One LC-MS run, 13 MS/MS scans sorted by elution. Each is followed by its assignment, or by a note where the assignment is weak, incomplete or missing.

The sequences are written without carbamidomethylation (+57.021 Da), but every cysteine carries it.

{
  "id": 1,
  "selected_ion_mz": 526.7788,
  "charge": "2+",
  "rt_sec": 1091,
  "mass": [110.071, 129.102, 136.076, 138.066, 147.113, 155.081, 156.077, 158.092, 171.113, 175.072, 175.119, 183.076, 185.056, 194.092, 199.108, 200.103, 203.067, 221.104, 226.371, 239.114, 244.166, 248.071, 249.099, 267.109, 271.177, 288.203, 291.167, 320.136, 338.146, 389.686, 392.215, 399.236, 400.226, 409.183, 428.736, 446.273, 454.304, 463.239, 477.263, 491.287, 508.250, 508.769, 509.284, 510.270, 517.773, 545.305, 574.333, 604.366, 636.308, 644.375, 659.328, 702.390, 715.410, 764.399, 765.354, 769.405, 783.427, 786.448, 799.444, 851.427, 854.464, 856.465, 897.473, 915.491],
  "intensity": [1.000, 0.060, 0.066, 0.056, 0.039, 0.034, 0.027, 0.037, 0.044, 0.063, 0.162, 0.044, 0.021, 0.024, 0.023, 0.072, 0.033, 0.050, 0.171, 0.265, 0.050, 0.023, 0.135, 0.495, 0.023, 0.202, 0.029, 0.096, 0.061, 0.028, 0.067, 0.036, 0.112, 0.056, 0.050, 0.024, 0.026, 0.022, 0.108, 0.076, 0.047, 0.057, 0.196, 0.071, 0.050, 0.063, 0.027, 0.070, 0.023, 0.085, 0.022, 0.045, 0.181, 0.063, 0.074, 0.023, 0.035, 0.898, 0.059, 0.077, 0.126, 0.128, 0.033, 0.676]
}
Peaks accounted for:
y1 +R	175.119
y2 +L	288.203
y4 +QE	545.305
y5 +V	644.375
y6 +A	715.410
y7 +A	786.448
y8 +E	915.491
b2 +HE	267.109
b3 +A	338.146
b4 +A	409.183
b5 +V	508.250
b6 +Q	636.308
b7 +E	765.354
y1-NH3	158.092
y2-NH3	271.177
y3-H2O	399.236
y8-H2O	897.473
b2-H2O	249.099
b3-H2O	320.136
a2	239.114
parent-H2O++	517.773
int AV	171.113
immonium H	110.071
Best match: HEAAVQELR
Reliability: very high
Calculated mass: 1051.5411 Da | Bond coverage: 8 of 8 | Protein: Myosin-14 (MYH14, Q7Z406) | Position in protein: 1207-1215 | Termini: one end was not made by the enzyme

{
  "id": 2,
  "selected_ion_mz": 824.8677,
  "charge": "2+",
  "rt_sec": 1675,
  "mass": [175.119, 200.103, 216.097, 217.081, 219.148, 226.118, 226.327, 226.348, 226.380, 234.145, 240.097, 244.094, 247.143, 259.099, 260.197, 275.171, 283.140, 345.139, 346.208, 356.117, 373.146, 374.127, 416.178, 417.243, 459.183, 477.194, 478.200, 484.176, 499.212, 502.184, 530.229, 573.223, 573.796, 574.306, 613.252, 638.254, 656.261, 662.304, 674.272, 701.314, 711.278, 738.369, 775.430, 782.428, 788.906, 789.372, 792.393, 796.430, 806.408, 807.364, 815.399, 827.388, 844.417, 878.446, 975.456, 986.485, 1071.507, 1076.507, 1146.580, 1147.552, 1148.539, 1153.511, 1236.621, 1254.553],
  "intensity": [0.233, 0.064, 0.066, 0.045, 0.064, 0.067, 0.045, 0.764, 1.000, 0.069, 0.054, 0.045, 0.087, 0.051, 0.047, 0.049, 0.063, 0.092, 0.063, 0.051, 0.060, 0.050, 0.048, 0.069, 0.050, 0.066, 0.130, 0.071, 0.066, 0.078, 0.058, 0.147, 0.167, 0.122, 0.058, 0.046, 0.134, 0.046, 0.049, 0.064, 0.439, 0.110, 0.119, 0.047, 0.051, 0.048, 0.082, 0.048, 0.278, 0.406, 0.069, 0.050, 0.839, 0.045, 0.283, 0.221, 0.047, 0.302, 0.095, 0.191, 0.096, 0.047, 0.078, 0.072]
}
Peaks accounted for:
y2 +QK	275.171
y3 +A	346.208
y4 +A	417.243
y8	844.417
y9 +M	975.456
y10 +T	1076.507
y11 +A	1147.552
b2 +(carb)-NT	259.099
b3 +D	374.127
b4 +Q	502.184
b5 +A	573.223
b6 +T	674.272
y8-NH3	827.388
b3-H2O	356.117
b4-H2O	484.176
b6-H2O	656.261
int TDQ	345.139
int TDQA	416.178
int PDNTA	499.212
Best match: (carb)-NTDQATMPDNTAAQK
Reliability: moderate

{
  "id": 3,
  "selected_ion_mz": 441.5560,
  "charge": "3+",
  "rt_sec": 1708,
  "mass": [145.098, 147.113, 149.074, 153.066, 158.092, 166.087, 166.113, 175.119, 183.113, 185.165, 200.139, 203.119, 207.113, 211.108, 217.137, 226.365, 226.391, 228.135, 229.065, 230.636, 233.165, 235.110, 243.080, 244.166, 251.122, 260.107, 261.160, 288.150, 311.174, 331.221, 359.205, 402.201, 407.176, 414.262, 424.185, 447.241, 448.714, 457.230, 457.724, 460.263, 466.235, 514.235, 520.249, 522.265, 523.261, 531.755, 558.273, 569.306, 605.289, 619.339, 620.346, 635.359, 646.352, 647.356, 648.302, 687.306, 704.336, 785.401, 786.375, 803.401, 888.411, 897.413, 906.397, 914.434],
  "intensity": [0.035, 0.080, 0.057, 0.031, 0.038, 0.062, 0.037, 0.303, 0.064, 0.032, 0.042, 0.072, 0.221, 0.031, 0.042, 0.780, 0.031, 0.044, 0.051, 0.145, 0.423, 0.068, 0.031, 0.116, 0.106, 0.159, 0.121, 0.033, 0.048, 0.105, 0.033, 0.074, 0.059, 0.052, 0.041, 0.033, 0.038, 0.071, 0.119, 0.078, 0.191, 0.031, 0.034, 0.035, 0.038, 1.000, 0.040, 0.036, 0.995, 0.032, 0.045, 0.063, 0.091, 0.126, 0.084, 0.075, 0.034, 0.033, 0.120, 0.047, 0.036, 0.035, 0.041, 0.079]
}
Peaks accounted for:
y1 +R	175.119
y2 +R	331.221
y2++	166.113
y3 +E	460.263
y3++	230.636
y4++ +D	288.150
y5 +E	704.336
y6 +V	803.401
y6++	402.201
y7++ +Q	466.235
y8++ +M	531.755
y9++ +F	605.289
b2 +IF	261.160
y1-NH3	158.092
y5-NH3	687.306
y6-NH3	786.375
y7-NH3	914.434
y7-H2O++	457.230
y7-NH3++	457.724
a2	233.165
int QV-CO	200.139
int QV	228.135
int MQ	260.107
int FMQ	407.176
Best match: IFMQVEDERR
Reliability: very high
Calculated mass: 1321.6449 Da | Bond coverage: 9 of 9 | Protein: Myosin-10 (MYH10, P35580) | Position in protein: 1854-1863 | Termini: one end was not made by the enzyme

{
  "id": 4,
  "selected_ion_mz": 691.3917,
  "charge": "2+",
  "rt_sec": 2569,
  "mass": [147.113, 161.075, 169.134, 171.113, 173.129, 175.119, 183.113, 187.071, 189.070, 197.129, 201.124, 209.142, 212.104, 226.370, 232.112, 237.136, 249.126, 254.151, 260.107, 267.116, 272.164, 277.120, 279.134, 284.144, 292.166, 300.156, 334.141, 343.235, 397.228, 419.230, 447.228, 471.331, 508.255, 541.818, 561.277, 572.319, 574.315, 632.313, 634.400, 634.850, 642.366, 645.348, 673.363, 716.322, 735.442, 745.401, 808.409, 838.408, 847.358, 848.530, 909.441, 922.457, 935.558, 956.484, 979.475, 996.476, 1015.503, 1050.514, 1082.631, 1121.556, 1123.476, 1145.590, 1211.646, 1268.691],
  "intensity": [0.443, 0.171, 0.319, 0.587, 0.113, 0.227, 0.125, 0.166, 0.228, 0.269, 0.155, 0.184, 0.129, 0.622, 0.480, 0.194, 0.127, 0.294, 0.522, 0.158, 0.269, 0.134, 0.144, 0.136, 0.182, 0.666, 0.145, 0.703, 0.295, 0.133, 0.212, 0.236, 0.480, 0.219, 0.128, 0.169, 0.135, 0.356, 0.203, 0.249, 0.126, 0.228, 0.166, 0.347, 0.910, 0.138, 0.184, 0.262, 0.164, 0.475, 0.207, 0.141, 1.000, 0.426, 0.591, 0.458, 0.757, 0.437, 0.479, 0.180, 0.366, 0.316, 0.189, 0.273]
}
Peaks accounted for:
y1 +K	147.113
y3 +PV	343.235
y4 +K	471.331
y5 +Y	634.400
y6 +T	735.442
y7 +I	848.530
y8 +S	935.558
y9 +F	1082.631
y9++	541.818
y11 +GE	1268.691
y11++	634.850
b2 +LG	171.113
b3 +E	300.156
b4 +F	447.228
a3	272.164
a4	419.230
int GEF	334.141
Best match: LGEFSITYKPVK
Reliability: very high
Calculated mass: 1380.7653 Da | Bond coverage: 10 of 11 | Protein: Small ribosomal subunit protein uS19 (RPS15, P62841) | Position in protein: 116-127 | Termini: one end was not made by the enzyme

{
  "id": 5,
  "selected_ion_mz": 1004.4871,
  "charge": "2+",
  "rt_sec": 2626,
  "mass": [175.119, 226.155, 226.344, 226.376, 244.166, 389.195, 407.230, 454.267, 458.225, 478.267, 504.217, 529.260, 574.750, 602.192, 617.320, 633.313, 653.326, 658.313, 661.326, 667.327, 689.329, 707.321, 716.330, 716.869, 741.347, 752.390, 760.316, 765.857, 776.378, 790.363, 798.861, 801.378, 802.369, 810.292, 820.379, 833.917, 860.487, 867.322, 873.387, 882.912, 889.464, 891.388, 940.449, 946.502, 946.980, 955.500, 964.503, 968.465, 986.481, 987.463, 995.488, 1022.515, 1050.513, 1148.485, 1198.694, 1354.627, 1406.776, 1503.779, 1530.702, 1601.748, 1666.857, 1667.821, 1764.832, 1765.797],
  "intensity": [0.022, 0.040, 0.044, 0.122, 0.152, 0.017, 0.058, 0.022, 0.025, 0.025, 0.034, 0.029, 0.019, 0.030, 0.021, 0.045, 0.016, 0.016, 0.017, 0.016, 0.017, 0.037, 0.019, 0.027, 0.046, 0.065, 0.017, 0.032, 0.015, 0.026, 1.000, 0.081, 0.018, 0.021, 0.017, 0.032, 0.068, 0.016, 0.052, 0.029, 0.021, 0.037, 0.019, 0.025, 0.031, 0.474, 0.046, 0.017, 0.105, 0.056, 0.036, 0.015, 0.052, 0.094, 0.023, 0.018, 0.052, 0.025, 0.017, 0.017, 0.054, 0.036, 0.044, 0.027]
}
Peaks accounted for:
y2 +PK	244.166
y3 +Y	407.230
y4 +A	478.267
y8	860.487
y12	1198.694
y14 +HA	1406.776
b4	602.192
b6 +HA	810.292
b7 +G	867.322
b10 +PAI	1148.485
b10++	574.750
b13++ +PSV	716.330
b14 +V	1530.702
b14++	765.857
b15 +A	1601.748
b15++	801.378
b16 +Y	1764.832
b16++	882.912
y2-H2O	226.155
b3-H3PO4	389.195
b4-H3PO4	504.217
b10-H3PO4	1050.513
b13-H3PO4++	667.327
b13-H2O++	707.321
b14-H3PO4++	716.869
b15-H3PO4	1503.779
b15-H3PO4++	752.390
b16-H3PO4	1666.857
b16-H3PO4++	833.917
parent-H3PO4++	955.500
parent-H2O++	995.488
int PSVVA	454.267
Best match: RYS(ph)DHAGPAIPSVVAYPK
Reliability: very high
Calculated mass: 2006.9615 Da | Bond coverage: 8 of 17 | Protein: MAP/microtubule affinity-regulating kinase 3 (MARK3, P27448) | Position in protein: 417-434

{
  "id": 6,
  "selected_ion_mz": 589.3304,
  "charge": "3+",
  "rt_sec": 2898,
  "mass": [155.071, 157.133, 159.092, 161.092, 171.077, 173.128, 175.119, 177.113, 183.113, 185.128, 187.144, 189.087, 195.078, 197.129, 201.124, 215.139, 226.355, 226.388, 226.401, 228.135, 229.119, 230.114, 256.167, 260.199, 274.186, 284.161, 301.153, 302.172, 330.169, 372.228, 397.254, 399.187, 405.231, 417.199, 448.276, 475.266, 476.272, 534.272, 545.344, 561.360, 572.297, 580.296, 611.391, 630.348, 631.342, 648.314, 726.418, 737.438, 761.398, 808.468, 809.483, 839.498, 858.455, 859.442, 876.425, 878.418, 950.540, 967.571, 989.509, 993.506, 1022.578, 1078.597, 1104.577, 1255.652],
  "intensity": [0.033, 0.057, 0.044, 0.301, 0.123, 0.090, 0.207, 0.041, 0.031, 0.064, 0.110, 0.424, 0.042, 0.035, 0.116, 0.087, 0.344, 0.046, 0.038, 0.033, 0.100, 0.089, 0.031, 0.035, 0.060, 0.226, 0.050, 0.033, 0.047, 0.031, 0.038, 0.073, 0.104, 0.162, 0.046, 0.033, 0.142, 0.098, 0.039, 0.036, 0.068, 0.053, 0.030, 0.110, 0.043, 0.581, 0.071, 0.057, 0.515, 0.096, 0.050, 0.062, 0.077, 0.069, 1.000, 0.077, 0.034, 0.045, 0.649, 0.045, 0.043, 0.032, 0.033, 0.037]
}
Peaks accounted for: no assignments
Best match: unknown

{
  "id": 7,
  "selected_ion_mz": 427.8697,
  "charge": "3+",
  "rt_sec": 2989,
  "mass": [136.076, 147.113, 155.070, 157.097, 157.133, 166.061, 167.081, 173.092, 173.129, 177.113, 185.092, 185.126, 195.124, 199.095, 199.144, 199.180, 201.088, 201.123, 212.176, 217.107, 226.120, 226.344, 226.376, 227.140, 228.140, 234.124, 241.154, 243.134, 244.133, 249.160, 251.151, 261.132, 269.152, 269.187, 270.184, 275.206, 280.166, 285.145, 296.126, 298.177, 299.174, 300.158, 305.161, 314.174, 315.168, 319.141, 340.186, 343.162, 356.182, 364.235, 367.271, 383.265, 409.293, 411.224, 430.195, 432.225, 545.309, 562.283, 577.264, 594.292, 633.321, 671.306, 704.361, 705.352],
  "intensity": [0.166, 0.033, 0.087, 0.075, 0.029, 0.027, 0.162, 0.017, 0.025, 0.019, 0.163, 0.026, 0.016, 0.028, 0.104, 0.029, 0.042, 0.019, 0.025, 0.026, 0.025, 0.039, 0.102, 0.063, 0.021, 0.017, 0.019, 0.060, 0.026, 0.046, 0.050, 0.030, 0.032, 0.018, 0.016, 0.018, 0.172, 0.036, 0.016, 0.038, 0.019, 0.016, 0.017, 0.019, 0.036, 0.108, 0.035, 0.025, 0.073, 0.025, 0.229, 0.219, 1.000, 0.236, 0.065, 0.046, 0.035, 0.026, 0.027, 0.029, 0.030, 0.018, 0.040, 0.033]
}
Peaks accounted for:
y2 +HY	319.141
y3 +I	432.225
y4 +I	545.309
y5 +C	705.352
b2 +DK	244.133
b3 +A	315.168
b4 +D	430.195
b5 +F	577.264
b2-H2O	226.120
immonium Y	136.076
Best match: DKADFCIIHY
Reliability: high
Calculated mass: 1280.5860 Da | Bond coverage: 7 of 9 | Termini: one end was not made by the enzyme

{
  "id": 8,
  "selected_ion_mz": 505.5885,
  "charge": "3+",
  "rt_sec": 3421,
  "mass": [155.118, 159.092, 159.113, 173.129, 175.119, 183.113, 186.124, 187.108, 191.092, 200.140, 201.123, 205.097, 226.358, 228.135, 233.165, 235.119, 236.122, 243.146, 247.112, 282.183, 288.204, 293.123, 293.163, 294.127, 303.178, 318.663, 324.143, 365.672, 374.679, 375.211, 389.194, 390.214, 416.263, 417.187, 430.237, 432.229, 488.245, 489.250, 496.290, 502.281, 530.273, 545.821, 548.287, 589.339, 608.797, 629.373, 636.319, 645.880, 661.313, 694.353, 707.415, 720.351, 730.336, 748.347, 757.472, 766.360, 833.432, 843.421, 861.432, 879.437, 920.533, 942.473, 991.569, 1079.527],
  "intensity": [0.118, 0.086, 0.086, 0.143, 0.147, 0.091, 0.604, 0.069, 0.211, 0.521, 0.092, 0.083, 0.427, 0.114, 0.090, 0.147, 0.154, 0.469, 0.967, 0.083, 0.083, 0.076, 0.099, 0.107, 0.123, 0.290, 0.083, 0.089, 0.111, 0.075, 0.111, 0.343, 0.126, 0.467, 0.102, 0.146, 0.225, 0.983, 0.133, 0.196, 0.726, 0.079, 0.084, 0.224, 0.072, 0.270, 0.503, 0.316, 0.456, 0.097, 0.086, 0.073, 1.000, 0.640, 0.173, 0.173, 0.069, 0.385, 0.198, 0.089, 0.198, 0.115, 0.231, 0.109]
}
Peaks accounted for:
y2 +PM	247.112
y3 +K	375.211
y4 +G	432.229
y5 +G	489.250
y6 +F	636.319
y6++	318.663
b5	548.287
b7 +MS	766.360
b8 +L	879.437
b4-H2O	417.187
b5-H2O	530.273
b6-H2O	661.313
b7-H2O	748.347
b7-H2O++	374.679
b8-H2O	861.432
int GGK	243.146
int FGGK	390.214
Best match: EPAHLMSLFGGKPM
Reliability: very high
Calculated mass: 1513.7421 Da | Bond coverage: 7 of 13 | Termini: one end was not made by the enzyme

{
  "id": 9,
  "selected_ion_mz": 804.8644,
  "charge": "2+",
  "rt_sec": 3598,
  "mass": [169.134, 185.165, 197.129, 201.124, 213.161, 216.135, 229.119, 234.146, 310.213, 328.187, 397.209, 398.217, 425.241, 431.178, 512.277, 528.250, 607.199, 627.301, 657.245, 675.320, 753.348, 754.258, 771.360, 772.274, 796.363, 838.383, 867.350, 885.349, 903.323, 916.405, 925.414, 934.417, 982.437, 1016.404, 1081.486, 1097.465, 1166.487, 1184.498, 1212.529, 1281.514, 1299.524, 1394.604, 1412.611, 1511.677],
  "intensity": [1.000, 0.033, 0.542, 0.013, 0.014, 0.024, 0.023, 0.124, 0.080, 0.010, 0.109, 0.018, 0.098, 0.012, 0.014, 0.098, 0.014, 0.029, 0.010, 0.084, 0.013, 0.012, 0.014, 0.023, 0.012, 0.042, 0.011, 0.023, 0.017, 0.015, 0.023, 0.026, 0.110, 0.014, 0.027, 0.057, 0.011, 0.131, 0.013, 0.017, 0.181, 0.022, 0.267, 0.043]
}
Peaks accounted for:
y2 +SK	234.146
y3 +Y	397.209
y4 +M	528.250
y5 +F	675.320
y6 +Y	838.383
y7 +S	925.414
y8 +G	982.437
y9 +D	1097.465
y10 +S	1184.498
y11 +D	1299.524
y12 +L	1412.611
y13 +V	1511.677
b2 +PV	197.129
b3 +L	310.213
b4 +D	425.241
b5 +S	512.277
b6 +D	627.301
b8 +GS	771.360
b9 +Y	934.417
b10 +F	1081.486
b11 +M	1212.529
y2-H2O	216.135
y10-H2O	1166.487
y11-H2O	1281.514
y12-H2O	1394.604
b8-H2O	753.348
b9-H2O	916.405
a2	169.134
parent-NH3++	796.363
int VL-CO	185.165
int LD-CO	201.124
int VL	213.161
int LD	229.119
int VLD	328.187
int LDSD	431.178
Best match: PVLDSDGSYFMYSK
Reliability: very high
Calculated mass: 1607.7178 Da | Bond coverage: 12 of 13 | Termini: one end was not made by the enzyme

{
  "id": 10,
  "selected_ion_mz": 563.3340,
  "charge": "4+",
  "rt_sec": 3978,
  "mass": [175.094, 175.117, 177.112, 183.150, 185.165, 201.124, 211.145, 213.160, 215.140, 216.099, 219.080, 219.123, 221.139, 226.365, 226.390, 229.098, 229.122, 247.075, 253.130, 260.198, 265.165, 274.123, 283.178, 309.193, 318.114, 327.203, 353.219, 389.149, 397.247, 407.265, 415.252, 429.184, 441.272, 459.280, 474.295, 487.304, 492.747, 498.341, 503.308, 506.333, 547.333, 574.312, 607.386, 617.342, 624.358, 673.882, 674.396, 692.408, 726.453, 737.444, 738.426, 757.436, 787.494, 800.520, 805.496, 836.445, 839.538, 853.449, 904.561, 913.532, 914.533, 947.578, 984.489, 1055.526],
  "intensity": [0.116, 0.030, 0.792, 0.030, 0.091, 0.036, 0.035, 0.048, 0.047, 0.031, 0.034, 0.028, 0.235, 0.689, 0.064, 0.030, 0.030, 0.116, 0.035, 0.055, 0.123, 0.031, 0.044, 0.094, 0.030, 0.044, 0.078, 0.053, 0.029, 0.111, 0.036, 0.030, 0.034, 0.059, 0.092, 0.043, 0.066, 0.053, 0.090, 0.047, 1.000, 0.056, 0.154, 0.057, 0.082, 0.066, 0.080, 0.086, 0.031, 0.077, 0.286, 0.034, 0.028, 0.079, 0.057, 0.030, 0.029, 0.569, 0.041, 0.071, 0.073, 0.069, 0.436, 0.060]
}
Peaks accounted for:
y1 +R	175.117
y4 +AQL	487.304
y5 +H	624.358
y6 +L	737.444
y8 +PL	947.578
y8++	474.295
y11++ +N(deam)GN	617.342
y12++ +L	673.882
b2 +LV	213.160
b6	692.408
b7 +L	805.496
b8 +V	904.561
b14++	757.436
b6-H2O	674.396
b7-H2O	787.494
a2	185.165
Best match: LVHLQTLVLN(deam)GNPLLHAQLR
Reliability: moderate
Lower-ranked matches: LVHLQTLVLNGN(deam)PLLHAQLR (very low)
Too few site-determining ions to place the modification firmly.
Protein: Protein flightless-1 homolog (FLII, Q13045) | Position in protein: 173-192

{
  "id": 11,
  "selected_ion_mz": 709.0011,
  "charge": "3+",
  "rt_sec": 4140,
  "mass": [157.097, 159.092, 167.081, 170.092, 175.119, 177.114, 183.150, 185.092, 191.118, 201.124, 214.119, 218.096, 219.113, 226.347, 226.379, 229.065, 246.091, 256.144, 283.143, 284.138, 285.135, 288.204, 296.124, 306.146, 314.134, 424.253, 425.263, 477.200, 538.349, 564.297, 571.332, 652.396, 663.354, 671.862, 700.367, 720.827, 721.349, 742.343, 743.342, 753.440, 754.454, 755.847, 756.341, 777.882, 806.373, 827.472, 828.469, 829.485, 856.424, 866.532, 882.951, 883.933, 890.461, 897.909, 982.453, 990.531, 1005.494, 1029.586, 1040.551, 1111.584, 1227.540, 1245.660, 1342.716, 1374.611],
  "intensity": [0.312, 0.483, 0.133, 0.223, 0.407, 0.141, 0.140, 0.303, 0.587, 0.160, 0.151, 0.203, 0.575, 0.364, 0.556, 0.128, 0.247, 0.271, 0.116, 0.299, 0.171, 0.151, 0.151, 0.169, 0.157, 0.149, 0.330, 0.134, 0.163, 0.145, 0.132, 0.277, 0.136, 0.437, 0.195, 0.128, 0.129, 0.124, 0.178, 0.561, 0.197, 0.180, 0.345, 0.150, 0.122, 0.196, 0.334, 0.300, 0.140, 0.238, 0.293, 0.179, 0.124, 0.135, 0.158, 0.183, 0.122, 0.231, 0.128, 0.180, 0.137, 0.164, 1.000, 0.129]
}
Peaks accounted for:
y1 +R	175.119
y6	743.342
y7 +L	856.424
y9 +AL	1040.551
y10 +A	1111.584
y12++ +N(deam)V	663.354
y14++ +ND	777.882
y16++ +PL	882.951
b2 +NM	246.091
b2-NH3	229.065
a2	218.096
Best match: NMDPLNDN(deam)VAALLHQSTDR
Reliability: low
Lower-ranked matches: NMDPLN(deam)DNVAALLHQSTDR (very low)
Too few site-determining ions to place the modification firmly.
Protein: Myosin-14 (MYH14, Q7Z406) | Position in protein: 614-632

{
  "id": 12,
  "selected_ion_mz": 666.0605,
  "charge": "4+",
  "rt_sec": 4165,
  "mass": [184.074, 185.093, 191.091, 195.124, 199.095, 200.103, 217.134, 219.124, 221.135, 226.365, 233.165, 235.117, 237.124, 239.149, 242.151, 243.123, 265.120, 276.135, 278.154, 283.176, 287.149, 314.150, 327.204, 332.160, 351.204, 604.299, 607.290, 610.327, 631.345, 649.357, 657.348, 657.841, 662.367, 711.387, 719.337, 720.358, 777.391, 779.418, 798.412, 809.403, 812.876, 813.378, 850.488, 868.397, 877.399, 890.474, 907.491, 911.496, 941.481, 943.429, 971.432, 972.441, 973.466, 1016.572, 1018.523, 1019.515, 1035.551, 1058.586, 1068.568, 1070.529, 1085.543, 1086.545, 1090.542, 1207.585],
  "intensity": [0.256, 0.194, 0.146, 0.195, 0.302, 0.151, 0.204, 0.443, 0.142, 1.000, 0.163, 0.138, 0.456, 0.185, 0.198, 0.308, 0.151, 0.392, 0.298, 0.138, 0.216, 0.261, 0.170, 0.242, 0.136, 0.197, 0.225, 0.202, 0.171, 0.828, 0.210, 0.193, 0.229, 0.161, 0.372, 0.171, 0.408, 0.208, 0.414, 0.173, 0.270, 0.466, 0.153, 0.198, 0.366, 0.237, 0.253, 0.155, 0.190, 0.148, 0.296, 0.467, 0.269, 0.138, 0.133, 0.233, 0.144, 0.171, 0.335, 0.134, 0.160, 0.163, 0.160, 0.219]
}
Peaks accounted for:
y2 +MK	278.154
y8	941.481
y9 +E	1070.529
y10 +H	1207.585
y10++	604.299
y14++	812.876
y15++ +E	877.399
y17++ +GM	971.432
b2 +FQ	276.135
b5 +PSF	607.290
b7 +LG	777.391
y15-H2O++	868.397
int PSF-H2O	314.150
int PSF	332.160
y14++ M+1	813.378
Best match: FQPSFLGMESCGIHETTFNSIMK
Reliability: high
Calculated mass: 2660.2073 Da | Bond coverage: 10 of 22 | Termini: one end was not made by the enzyme

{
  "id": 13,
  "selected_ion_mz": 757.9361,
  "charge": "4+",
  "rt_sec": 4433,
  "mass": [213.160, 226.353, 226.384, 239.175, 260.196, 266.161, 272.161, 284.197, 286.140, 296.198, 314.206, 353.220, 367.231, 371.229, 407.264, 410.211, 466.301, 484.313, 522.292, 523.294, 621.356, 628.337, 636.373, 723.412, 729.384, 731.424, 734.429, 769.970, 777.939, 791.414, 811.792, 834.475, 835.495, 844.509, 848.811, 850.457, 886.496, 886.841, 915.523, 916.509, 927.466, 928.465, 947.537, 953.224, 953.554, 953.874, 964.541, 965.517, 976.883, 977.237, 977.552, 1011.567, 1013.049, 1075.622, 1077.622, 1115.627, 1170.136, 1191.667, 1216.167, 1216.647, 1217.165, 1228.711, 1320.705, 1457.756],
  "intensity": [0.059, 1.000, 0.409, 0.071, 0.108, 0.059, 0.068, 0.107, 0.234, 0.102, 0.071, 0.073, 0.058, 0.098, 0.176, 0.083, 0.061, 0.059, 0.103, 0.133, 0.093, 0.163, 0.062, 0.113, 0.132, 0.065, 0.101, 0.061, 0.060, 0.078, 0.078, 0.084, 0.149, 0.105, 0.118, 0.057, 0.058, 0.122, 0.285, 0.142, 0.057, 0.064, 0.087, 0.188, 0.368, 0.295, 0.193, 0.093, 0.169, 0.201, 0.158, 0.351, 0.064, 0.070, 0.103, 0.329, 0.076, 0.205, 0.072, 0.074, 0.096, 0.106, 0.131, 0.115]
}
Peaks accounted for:
y2 +IK	260.196
y3 +F	407.264
y4 +D	522.292
y5 +V	621.356
y7 +TI	835.495
y8 +E	964.541
y9 +L	1077.622
y10 +N	1191.667
y11 +E	1320.705
y12 +H	1457.756
y12++	729.384
y17++	1011.567
y18++ +K	1075.622
y21++ +GSH	1216.167
y22+++ +L	848.811
y23+++ +L	886.496
y24+++ +S	915.523
y25+++ +L	953.224
y26+++ +A	976.883
b3 +VAL	284.197
b4 +S	371.229
b5 +L	484.313
b4-H2O	353.220
b5-H2O	466.301
int ALS	272.161
int LSL-H2O	296.198
int LSL	314.206
int GSHK	410.211
y4 M+1	523.294
y25+++ M+1	953.554
Best match: VALSLLGSHKPLILQHENLETIVDFIK via the M+1 peak
Reliability: very high
Calculated mass: 3026.7168 Da | Bond coverage: 18 of 26 | Protein: TBC1 domain family member 1 (TBC1D1, Q86TI0) | Position in protein: 1001-1027

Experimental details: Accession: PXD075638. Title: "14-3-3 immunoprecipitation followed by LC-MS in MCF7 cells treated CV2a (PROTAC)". Species sampled: Homo sapiens. The protease here was trypsin. Fragmentation by HCD; spectra measured on Orbitrap Exploris 480.